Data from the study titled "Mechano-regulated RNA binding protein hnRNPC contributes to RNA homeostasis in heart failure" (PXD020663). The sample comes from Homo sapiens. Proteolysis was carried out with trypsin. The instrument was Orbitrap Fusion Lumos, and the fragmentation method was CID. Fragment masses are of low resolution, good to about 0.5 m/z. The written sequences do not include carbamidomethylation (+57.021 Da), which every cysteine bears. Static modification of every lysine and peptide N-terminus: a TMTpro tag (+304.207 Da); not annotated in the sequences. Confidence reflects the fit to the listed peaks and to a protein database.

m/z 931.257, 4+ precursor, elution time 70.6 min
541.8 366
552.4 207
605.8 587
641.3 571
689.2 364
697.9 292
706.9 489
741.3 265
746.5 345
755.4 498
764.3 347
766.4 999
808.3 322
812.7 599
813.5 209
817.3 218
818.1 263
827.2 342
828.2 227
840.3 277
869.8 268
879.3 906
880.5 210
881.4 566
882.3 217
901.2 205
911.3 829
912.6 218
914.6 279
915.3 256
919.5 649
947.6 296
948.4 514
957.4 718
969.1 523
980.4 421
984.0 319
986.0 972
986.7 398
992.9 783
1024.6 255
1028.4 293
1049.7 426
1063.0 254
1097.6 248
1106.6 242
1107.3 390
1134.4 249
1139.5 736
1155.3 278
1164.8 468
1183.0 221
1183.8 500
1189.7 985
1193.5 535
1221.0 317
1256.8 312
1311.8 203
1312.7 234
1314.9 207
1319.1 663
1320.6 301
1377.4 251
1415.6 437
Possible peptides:
* ALQEAHQQALDDLQAEEDKVN(deam)TLTK	95%
Mods: deamidation on N21
Elemental formula: C142[13C]21H268N36[15N]6O55
Theoretical neutral mass: 3720.9992 Da
Matched intensity: 38%
Backbone bonds with an ion: 14 of 24
Protein match: Myosin-7 (MYH7, P12883)
Location: 998-1022
Observed mass: 3720.999 Da
Order not fixed by the main ion series: A1-E4, H6-Q7, Q14-A15, E16-K19, T22-L23, T24-K25
Ions assigned:
766.4	y4
992.9	y12^2 or y21^3
812.7	b12^2
605.8	b8^2
641.3	b9^2
881.4	y5
969.1	b15^2
755.4	b11^2
1164.8	y15^2
1049.7	y13^2
980.4	y6
1107.3	y14^2
541.8	b7^2
746.5	b4
1221.0	y16^2
1256.8	y17^2
1320.6	y18^2
697.9	b10^2
869.8	b13^2
1024.6	b16-18^2
817.3	b5
882.3	y5 M+1
552.4	y2
1311.8	y18-18^2